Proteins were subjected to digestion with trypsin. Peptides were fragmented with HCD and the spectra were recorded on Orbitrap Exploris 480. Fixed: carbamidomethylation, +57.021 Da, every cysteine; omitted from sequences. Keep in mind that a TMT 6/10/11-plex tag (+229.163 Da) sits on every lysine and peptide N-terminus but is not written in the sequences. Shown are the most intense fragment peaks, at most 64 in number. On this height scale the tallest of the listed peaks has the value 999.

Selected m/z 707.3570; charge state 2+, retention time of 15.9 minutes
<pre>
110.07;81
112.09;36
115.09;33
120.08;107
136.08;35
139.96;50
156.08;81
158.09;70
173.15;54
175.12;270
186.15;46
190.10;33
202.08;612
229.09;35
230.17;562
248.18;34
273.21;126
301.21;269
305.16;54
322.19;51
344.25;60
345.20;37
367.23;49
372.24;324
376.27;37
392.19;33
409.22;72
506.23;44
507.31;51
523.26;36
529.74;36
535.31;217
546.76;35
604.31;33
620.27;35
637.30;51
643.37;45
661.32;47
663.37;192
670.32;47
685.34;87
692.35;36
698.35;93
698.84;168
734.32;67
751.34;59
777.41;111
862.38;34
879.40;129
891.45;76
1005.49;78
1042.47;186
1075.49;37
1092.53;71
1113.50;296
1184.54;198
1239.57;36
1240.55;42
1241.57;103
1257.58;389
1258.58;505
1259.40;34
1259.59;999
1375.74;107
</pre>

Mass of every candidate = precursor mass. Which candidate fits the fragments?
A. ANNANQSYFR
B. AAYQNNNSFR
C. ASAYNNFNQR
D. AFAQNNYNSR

B - AAYQNNNSFR.

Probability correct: 0.99
Fragment annotation: {"230.17": "tag ion", "372.24": "b2", "1113.50": "y9", "175.12": "y1", "301.21": "b1", "535.31": "b3", "663.37": "b4", "1042.47": "y8", "698.84": "parent-NH3^2", "879.40": "y7", "273.21": "a1", "777.41": "b5", "120.08": "imm F", "698.35": "parent-H2O^2", "1005.49": "b7", "891.45": "b6", "409.22": "y3", "1092.53": "b8", "158.09": "y1-NH3", "734.32": "y6-NH3", "344.25": "a2", "751.34": "y6", "305.16": "y2-NH3", "322.19": "y2", "637.30": "y5", "507.31": "a3", "506.23": "y4-NH3", "1075.49": "b8-NH3", "523.26": "y4", "112.09": "imm R-NH3", "136.08": "imm Y", "229.09": "internal NN", "620.27": "y5-NH3", "862.38": "y7-NH3", "392.19": "y3-NH3"}